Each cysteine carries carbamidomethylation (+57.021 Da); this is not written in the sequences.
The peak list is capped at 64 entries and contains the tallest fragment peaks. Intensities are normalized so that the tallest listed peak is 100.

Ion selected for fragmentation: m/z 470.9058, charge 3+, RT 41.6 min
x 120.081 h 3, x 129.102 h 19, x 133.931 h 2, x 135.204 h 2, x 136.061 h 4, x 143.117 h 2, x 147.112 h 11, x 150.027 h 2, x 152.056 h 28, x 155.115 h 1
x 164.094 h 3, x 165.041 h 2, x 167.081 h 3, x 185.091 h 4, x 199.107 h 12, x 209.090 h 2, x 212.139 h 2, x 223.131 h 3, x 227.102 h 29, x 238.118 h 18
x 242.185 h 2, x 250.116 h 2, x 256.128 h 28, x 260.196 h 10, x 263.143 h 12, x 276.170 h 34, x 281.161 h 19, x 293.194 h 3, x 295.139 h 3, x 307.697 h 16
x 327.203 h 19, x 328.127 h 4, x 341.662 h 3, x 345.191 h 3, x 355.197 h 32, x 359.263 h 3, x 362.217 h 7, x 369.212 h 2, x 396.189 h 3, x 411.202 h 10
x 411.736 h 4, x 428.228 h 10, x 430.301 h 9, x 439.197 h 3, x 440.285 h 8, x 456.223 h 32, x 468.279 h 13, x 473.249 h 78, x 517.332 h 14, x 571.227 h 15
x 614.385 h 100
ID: KFS[Phospho]QPEPSAVLK, 0.99
Elemental formula: C61H100N15O21P | Mass error: -0.0 ppm | Explained intensity: 71% | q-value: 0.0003 | Source protein: PML-RARA-regulated adapter molecule 1 (PRAM1, Q96QH2) | Neutral mass: 1409.696 Da | Order taken from the database: K1-F2, S3-Q4, P5-E6
Labelled peaks:
147.112,y1
260.196,y2
359.263,y3
430.301,y4
517.332,y5
614.385,y6
307.697,y6²⁺
276.170,b2
571.227,b4
129.102,y1-H2O
242.185,y2-H2O
411.736,y8-H2O²⁺
345.191,b3-H3PO4
473.249,b4-H3PO4
167.081,int PS-H2O
185.091,int PS
199.107,int PE-CO
209.090,int PE-H2O
227.102,int PE
238.118,int PSA-H2O
256.128,int PSA
355.197,int PSAV
468.279,int PSAVL
120.081,immonium F

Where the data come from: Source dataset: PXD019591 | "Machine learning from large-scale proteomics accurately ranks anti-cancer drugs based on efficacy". This one is from Homo sapiens. Conditions of this sample: material: cancer cell line. The digesting enzyme was trypsin. Note that the instrument was Q Exactive Plus.